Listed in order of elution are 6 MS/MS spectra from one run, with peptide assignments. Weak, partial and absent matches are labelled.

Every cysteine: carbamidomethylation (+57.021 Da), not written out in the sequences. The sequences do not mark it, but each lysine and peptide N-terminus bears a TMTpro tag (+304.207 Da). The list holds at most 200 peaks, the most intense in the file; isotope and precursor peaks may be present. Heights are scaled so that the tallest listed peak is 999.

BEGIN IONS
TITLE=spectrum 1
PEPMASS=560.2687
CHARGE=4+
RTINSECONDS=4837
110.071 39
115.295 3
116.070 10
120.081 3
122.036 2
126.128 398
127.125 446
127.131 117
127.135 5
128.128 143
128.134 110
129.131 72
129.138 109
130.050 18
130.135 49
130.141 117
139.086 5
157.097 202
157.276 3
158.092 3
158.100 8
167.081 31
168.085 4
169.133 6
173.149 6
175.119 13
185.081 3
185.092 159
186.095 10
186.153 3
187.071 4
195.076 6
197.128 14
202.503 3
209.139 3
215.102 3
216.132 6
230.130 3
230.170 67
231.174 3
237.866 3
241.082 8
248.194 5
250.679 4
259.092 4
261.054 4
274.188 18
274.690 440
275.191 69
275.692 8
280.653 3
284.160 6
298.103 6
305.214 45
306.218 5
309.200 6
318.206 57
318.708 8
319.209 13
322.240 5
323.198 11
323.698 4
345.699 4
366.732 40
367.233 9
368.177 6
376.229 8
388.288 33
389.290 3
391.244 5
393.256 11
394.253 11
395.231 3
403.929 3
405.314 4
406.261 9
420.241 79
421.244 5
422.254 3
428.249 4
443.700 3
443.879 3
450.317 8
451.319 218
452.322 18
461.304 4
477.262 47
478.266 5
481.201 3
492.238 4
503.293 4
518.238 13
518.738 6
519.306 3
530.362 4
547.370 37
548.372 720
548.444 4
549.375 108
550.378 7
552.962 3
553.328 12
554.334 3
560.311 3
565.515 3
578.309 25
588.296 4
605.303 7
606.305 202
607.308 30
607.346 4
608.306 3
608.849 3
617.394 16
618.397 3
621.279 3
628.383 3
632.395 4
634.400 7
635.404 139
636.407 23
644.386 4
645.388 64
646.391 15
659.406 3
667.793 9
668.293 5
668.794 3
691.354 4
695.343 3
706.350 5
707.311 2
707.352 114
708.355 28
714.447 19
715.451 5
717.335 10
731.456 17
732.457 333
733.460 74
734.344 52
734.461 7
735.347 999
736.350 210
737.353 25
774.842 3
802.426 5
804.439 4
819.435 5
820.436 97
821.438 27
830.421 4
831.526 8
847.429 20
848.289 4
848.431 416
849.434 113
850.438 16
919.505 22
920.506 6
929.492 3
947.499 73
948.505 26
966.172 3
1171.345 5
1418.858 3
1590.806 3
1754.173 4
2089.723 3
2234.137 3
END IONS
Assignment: TFHVDSPDEREEWMR
Confidence: 60%
Next best: something unlisted (40%)
Identified fragments: reporter at 127.125, reporter at 126.128, reporter at 128.128, reporter at 130.141, reporter at 127.131, reporter at 128.134, reporter at 129.138, reporter at 129.131, reporter at 130.135, cleaved tag at 305.214, H immonium at 110.071, y(1) at 175.119, y(7)(2+) at 518.238, b(2) at 553.328, y(10)(2+) at 667.793, b(1) at 406.261, y(7)(2+) iso1 at 518.738, y(10)(2+) iso1 at 668.293, cleaved tag iso1 at 306.218, reporter at 127.135, y(3) at 492.238, b(3)(2+) at 345.699, b(2) iso1 at 554.334, y(10)(2+) iso2 at 668.794, y(4) at 621.279, y(1)-NH3 at 158.092, b(4)(2+) at 395.231, y(12)(2+) at 774.842, F immonium at 120.081
Looks chimeric with: DGEEIVPSPK, charge 3, m/z 560.32; its peaks: y(1) at 451.319, b(2) at 477.262, y(2) at 548.372, b(3) at 606.305, y(3) at 635.404, y(4) at 732.457, b(4) at 735.347, y(5) at 831.526, b(5) at 848.431, b(6) at 947.499

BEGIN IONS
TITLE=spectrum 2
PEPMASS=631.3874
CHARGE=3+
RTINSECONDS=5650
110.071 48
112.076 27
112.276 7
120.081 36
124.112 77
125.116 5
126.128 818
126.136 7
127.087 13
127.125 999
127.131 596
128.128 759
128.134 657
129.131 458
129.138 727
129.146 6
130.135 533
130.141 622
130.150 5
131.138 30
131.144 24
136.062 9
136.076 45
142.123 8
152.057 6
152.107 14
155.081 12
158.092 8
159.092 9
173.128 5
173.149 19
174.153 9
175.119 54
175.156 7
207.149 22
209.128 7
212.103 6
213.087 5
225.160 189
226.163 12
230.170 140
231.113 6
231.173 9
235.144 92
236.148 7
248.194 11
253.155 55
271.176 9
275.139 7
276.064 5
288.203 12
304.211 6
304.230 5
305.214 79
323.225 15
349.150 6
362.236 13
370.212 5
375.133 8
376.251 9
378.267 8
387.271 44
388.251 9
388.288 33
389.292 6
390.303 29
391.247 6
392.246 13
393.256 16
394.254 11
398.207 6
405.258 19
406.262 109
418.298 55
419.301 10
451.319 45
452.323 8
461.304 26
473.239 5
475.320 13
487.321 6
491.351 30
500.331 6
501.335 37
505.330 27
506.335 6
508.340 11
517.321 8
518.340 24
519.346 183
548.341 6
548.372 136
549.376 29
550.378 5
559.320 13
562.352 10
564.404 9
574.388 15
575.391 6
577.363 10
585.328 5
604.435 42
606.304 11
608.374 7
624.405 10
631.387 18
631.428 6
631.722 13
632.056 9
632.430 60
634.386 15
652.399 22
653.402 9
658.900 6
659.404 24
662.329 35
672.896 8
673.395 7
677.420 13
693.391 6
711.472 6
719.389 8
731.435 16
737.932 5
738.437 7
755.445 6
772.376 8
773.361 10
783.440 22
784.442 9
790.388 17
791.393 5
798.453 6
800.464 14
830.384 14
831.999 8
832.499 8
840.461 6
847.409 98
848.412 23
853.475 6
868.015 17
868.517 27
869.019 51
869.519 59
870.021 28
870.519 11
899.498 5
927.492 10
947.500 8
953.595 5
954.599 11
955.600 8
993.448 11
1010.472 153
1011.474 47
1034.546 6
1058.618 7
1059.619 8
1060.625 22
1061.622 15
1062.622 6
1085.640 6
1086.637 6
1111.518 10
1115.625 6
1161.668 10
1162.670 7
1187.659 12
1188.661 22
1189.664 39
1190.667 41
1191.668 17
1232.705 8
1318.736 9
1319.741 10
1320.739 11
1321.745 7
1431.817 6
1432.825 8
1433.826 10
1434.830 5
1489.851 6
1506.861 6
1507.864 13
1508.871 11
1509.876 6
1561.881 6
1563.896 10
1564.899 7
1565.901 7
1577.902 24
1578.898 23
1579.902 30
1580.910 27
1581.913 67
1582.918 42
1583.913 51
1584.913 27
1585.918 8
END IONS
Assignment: LSFMKEPK
Confidence: 90%
Next best: none found
Identified fragments: reporter at 127.125, reporter at 126.128, reporter at 128.128, reporter at 129.138, reporter at 128.134, reporter at 130.141, reporter at 127.131, reporter at 130.135, reporter at 129.131, y(2) at 548.372, cleaved tag at 305.214, b(1) at 418.298, y(1) at 451.319, F immonium at 120.081, reporter at 131.138, y(2) iso1 at 549.376, a(1) at 390.303, b(2) at 505.330, reporter at 131.144, y(3)-H2O at 659.404, b(3) at 652.399, b(4) at 783.440, prec(3+) at 631.387, b(3)-H2O at 634.386, prec(3+) iso1 at 631.722, y(3) at 677.420, b(1) iso1 at 419.301, a(3) at 624.405, prec(3+) iso2 at 632.056, b(3) iso1 at 653.402, b(4) iso1 at 784.442, b(6)(2+) at 672.896, y(1) iso1 at 452.323, y(7)(2+) iso1 at 738.437, b(5)(2+) at 608.374, reporter at 126.136, b(6)(2+) iso1 at 673.395, b(2)-H2O at 487.321, b(2) iso1 at 506.335, a(4) at 755.445, y(7)(2+) at 737.932, y(2) iso2 at 550.378

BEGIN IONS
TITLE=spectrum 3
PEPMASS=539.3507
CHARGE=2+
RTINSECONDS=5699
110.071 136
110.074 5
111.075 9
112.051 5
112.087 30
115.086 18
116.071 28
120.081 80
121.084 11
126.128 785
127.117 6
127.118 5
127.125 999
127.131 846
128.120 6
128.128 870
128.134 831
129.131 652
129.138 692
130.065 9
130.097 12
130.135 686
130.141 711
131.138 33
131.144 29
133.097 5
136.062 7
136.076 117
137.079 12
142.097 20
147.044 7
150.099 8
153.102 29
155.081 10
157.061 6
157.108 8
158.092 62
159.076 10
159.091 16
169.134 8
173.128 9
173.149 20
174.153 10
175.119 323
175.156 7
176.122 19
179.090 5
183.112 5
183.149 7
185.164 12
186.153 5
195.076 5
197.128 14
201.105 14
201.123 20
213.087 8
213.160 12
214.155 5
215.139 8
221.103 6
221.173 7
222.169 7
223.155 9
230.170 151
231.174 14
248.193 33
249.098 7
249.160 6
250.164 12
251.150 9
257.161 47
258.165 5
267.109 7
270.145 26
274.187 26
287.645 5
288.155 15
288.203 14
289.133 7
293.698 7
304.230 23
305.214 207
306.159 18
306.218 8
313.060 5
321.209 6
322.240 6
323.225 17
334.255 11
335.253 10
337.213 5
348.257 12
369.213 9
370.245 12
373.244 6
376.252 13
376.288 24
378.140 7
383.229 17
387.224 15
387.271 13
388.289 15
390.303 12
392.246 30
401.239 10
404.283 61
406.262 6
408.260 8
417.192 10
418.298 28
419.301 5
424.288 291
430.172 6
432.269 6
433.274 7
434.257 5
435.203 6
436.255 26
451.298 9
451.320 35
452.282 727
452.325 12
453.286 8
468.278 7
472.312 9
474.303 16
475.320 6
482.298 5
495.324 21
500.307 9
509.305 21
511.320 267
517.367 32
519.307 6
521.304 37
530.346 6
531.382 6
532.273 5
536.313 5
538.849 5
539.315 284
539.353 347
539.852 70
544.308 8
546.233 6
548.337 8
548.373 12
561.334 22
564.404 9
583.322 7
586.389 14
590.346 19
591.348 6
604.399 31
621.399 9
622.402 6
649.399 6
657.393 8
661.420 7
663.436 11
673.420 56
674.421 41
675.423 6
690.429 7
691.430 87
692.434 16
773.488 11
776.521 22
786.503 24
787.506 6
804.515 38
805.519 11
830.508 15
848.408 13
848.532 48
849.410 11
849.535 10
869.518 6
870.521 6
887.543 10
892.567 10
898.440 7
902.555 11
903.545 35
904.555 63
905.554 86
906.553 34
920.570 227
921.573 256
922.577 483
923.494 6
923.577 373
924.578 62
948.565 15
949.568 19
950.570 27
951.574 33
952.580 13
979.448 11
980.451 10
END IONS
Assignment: VLSSLVR
Confidence: 99%
Next best: none found
Identified fragments: reporter at 127.125, reporter at 128.128, reporter at 127.131, reporter at 128.134, reporter at 126.128, reporter at 130.141, reporter at 129.138, reporter at 130.135, reporter at 129.131, prec(2+) at 539.353, y(1) at 175.119, cleaved tag at 305.214, b(4) at 691.430, prec(2+) iso1 at 539.852, y(1)-NH3 at 158.092, b(1) at 404.283, b(4)-H2O at 673.420, y(2)-NH3 at 257.161, b(4)-H2O iso1 at 674.421, b(5) at 804.515, reporter at 131.138, b(2) at 517.367, b(3) at 604.399, R-NH3 immonium at 112.087, reporter at 131.144, y(2) at 274.187, a(1) at 376.288, b(5)-H2O at 786.503, y(5) at 561.334, a(5) at 776.521, y(1) iso1 at 176.122, b(4) iso1 at 692.434, y(4) at 474.303, b(3)-H2O at 586.389, y(3) at 387.271, y(3)-NH3 at 370.245, b(5) iso1 at 805.519, a(4) at 663.436, cleaved tag iso1 at 306.218, y(1)-H2O at 157.108, y(5)-NH3 at 544.308, y(6)-NH3 at 657.393, prec-H2O(2+) at 530.346, b(5)-H2O iso1 at 787.506, b(4)-H2O iso2 at 675.423, y(2)-NH3 iso1 at 258.165, reporter at 127.118

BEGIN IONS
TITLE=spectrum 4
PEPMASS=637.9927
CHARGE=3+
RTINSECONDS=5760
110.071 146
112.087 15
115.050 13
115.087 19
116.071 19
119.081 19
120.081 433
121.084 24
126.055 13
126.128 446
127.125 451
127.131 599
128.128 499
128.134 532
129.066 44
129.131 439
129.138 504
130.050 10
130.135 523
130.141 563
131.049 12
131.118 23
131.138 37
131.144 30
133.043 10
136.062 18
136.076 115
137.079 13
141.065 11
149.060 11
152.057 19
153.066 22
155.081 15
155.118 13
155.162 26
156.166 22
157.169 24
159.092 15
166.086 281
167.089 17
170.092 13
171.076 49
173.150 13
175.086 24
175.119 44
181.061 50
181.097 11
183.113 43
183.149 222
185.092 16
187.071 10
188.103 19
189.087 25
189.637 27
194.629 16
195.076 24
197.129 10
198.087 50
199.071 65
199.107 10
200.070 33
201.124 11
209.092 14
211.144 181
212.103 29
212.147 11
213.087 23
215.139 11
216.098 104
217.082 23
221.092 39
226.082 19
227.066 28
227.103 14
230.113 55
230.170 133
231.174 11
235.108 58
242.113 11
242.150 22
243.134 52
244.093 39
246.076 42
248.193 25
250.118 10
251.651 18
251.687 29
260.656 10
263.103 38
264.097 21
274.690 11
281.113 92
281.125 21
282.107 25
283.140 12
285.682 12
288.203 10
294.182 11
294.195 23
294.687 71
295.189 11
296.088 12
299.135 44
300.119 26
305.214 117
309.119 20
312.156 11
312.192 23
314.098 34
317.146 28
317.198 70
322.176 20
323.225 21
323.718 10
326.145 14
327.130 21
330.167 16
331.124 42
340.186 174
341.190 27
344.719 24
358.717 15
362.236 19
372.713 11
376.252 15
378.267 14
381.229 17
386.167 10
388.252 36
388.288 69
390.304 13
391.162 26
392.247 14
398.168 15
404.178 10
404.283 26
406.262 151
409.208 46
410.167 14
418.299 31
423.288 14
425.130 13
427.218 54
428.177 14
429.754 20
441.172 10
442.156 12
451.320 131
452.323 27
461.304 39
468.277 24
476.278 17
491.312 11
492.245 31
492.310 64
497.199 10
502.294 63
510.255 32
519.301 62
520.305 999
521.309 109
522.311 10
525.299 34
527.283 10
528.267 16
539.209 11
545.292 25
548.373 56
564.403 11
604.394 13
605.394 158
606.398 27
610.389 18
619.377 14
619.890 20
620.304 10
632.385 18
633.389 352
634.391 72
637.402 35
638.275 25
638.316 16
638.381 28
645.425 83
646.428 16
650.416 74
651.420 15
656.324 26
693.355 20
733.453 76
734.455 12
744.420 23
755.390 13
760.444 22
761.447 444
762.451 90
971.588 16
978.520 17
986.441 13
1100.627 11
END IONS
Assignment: TNLQPLESTQSQDF
Confidence: 90%
Next best: none found
Identified fragments: b(2) at 520.305, reporter at 127.131, reporter at 130.141, reporter at 128.134, reporter at 130.135, reporter at 129.138, reporter at 128.128, reporter at 127.125, reporter at 126.128, b(4) at 761.447, reporter at 129.131, F immonium at 120.081, b(3) at 633.389, y(1) at 166.086, int. PL-CO at 183.149, int. PL at 211.144, int. PLE at 340.186, a(3) at 605.394, b(1) at 406.262, cleaved tag at 305.214, b(2) iso1 at 521.309, int. QS at 216.098, y(2) at 281.113, b(4) iso1 at 762.451, a(4) at 733.453, b(3) iso1 at 634.391, int. ES-H2O at 199.071, a(2) at 492.310, b(2)-H2O at 502.294, int. TQ at 230.113, int. PLES at 427.218, int. LE at 243.134, int. QS-H2O at 198.087, int. ST-H2O at 171.076, int. STQ-H2O at 299.135, int. SQD at 331.124, int. QD at 244.093, y(2)-H2O at 263.103, reporter at 131.138, reporter at 131.144, int. TQ-H2O at 212.103, int. STQ at 317.146, int. PLE iso1 at 341.190, a(3) iso1 at 606.398, int. PLESTQ at 656.324, y(3)-H2O at 391.162, int. ST at 189.087, F immonium iso1 at 121.084, b(4)-NH3 at 744.420, int. ES at 217.082, int. LQ at 242.150, int. PLE-H2O at 322.176, int. QS-CO at 188.103, y(1) iso1 at 167.089, int. LES at 330.167, int. PLEST at 528.267, b(6) at 971.588, a(1) at 378.267, a(4) iso1 at 734.455, int. LE-CO at 215.139, b(7) at 1100.627, int. PL iso1 at 212.147, int. LES-H2O at 312.156, b(2) iso2 at 522.311, int. STQS at 404.178

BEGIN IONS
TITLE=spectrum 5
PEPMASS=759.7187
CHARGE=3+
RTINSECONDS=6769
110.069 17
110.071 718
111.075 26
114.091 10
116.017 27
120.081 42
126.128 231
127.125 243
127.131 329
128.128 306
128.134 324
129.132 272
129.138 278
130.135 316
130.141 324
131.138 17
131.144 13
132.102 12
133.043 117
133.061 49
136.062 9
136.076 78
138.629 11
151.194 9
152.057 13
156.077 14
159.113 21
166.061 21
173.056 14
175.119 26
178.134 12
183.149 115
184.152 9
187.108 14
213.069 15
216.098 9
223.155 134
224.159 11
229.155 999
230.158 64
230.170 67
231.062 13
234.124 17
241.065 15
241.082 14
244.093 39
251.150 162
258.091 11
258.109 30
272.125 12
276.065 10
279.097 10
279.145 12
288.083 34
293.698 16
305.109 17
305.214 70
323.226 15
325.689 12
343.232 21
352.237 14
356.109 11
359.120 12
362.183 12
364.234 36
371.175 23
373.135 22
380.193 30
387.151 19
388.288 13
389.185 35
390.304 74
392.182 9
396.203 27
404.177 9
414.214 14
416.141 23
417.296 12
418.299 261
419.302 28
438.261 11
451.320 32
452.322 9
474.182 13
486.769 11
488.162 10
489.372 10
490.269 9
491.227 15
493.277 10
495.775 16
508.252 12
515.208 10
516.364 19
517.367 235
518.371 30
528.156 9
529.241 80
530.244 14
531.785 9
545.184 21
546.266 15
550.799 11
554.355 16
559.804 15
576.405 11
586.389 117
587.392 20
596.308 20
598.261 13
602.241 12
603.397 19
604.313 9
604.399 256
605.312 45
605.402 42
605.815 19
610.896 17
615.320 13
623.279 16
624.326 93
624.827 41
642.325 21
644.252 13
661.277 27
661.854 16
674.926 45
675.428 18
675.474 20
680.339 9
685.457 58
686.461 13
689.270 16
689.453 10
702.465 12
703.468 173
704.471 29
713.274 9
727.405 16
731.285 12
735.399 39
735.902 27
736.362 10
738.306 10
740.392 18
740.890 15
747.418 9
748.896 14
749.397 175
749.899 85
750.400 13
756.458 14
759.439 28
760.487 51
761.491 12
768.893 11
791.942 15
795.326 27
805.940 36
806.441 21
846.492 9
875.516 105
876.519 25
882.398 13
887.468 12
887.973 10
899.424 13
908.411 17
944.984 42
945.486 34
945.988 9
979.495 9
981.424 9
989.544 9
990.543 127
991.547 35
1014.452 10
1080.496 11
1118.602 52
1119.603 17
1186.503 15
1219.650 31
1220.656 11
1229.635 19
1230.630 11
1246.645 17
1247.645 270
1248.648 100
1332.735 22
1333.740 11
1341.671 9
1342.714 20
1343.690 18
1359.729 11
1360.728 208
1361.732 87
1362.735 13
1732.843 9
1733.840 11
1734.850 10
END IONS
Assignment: IVSVGDDQEIHIYDCPI
Confidence: 99%
Next best: none found
Identified fragments: y(2) at 229.155, H immonium at 110.071, reporter at 127.131, reporter at 128.134, reporter at 130.141, reporter at 130.135, reporter at 128.128, reporter at 129.138, reporter at 129.132, b(9) at 1247.645, b(1) at 418.299, b(3) at 604.399, reporter at 127.125, b(2) at 517.367, reporter at 126.128, b(10) at 1360.728, b(11)(2+) at 749.397, b(4) at 703.468, int. IH at 251.150, int. IH-CO at 223.155, b(7) at 990.543, C(cam) immonium at 133.043, b(3)-H2O at 586.389, b(6) at 875.516, b(9) iso1 at 1248.648, b(10) iso1 at 1361.732, b(11)(2+) iso1 at 749.899, int. HIYD at 529.241, Y immonium at 136.076, a(1) at 390.304, cleaved tag at 305.214, y(2) iso1 at 230.158, b(4)-H2O at 685.457, b(8) at 1118.602, b(14)(2+) at 944.984, b(3) iso1 at 605.402, int. DQ at 244.093, int. IHI at 364.234, b(12)(2+) at 805.940, b(7) iso1 at 991.547, y(3) at 389.185, int. GDD at 288.083, b(14)(2+) iso1 at 945.486, a(9) at 1219.650, int. QE at 258.109, b(2) iso1 at 518.371, int. EIH at 380.193, b(4) iso1 at 704.471, b(1) iso1 at 419.302, H immonium iso1 at 111.075, b(6) iso1 at 876.519, y(3)-H2O at 371.175, int. GDDQ at 416.141, a(10) at 1332.735, int. DQE at 373.135, b(12)(2+) iso1 at 806.441, int. VS-CO at 159.113, b(10)-H2O at 1342.714, a(4) at 675.474, b(3)-H2O iso1 at 587.392, b(9)-H2O at 1229.635, int. VGDD at 387.151, b(10)-NH3 at 1343.690, b(11)-H2O(2+) at 740.392, reporter at 131.138, b(8) iso1 at 1119.603, b(11)-H2O(2+) iso1 at 740.890, int. GD at 173.056, int. HIY at 414.214, int. VS at 187.108, int. HIYD iso1 at 530.244, int. DD at 231.062, b(4)-H2O iso1 at 686.461, reporter at 131.144, b(11)(2+) iso2 at 750.400, b(10) iso2 at 1362.735, int. VGD at 272.125, int. QEIH at 508.252, b(13)(2+) at 887.468, int. DDQ at 359.120, int. EIH-H2O at 362.183, int. CP at 258.091, int. IH-CO iso1 at 224.159, b(9)-H2O iso1 at 1230.630, a(3) at 576.405, a(9) iso1 at 1220.656, a(10) iso1 at 1333.740, int. DC at 276.065, int. YD at 279.097, int. DDQE at 488.162, int. EIHI at 493.277, b(13)(2+) iso1 at 887.973, a(2) at 489.372, y(1)-H2O at 114.091, int. IYD at 392.182, int. DQ-CO at 216.098, b(14)(2+) iso2 at 945.988

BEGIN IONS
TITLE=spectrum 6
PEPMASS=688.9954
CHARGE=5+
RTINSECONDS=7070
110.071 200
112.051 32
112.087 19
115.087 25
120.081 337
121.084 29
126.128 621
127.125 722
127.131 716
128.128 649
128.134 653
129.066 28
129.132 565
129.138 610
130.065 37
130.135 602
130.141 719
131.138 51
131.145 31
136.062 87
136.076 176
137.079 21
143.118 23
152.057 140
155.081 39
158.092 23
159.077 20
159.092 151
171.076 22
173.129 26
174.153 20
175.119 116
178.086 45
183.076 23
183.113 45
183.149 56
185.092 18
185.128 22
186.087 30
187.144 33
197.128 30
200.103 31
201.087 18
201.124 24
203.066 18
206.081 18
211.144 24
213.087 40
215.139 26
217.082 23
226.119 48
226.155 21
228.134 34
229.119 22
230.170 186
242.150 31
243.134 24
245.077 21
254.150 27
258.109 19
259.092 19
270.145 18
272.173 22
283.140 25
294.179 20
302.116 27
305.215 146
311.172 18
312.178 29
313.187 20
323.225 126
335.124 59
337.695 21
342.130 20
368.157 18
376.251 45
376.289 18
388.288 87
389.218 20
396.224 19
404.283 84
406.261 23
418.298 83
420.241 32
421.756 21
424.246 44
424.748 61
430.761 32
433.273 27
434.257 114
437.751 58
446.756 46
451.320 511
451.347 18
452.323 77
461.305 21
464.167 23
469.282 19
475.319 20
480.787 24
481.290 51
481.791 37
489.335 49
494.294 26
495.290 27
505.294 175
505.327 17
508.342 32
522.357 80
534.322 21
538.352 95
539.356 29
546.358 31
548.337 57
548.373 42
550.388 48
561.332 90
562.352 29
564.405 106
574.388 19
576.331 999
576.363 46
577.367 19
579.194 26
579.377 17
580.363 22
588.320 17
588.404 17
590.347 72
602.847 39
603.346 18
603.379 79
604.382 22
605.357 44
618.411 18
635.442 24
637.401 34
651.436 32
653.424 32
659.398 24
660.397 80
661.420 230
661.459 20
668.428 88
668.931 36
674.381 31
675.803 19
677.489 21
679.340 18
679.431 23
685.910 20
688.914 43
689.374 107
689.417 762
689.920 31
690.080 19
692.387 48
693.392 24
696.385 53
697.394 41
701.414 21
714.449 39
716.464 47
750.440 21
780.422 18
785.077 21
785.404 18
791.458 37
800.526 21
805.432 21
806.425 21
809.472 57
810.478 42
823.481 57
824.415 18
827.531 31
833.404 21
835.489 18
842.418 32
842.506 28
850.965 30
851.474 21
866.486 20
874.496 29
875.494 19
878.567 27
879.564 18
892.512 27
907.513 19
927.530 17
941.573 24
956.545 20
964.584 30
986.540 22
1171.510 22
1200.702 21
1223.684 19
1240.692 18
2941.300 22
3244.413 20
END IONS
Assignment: QTASVTLQAIAAQNAAVQAVNAHSNILK
Confidence: 90%
Next best: none found
Identified fragments: reporter at 127.125, reporter at 130.141, reporter at 127.131, reporter at 128.134, reporter at 128.128, reporter at 126.128, reporter at 129.138, reporter at 130.135, reporter at 129.132, y(1) at 451.320, H immonium at 110.071, cleaved tag at 305.215, y(2) at 564.405, y(1) iso1 at 452.323, reporter at 131.138, b(4) at 692.387, b(3) at 605.357, b(5) at 791.458, reporter at 131.145, b(4)-H2O at 674.381, b(6)-H2O at 874.496, y(5) at 878.567, b(6) at 892.512, b(1) at 433.273, b(4) iso1 at 693.392, y(3) at 677.489, y(8) at 1200.702, b(2) at 534.322, y(10)(2+) at 685.910, b(6)-H2O iso1 at 875.494, y(5) iso1 at 879.564, y(15)(2+) at 927.530

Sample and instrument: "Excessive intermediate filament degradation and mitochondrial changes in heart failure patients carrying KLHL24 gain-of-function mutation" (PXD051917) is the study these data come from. This one is from Homo sapiens. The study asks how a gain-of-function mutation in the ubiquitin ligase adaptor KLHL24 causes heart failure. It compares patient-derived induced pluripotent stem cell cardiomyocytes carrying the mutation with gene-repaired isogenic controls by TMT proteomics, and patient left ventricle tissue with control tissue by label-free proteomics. The proteins had been digested by trypsin. Instrument used: Orbitrap Exploris 480. Fragmentation used: HCD.